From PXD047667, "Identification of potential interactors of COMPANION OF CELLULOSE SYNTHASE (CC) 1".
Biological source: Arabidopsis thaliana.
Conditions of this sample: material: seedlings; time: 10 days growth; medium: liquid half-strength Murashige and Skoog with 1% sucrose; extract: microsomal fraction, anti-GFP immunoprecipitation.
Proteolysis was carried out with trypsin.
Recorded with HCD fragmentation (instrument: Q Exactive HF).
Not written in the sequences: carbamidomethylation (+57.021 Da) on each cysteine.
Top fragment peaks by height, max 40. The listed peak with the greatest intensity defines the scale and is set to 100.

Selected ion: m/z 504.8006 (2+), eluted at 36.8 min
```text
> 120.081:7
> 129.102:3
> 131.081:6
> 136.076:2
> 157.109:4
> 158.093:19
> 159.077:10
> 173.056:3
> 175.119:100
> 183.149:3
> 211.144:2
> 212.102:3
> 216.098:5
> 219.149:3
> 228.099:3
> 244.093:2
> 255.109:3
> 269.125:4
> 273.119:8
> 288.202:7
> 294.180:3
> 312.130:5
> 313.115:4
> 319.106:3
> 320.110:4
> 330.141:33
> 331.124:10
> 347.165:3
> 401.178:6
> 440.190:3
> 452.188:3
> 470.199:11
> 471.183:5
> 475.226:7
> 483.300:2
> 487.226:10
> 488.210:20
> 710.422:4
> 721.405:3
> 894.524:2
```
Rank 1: none found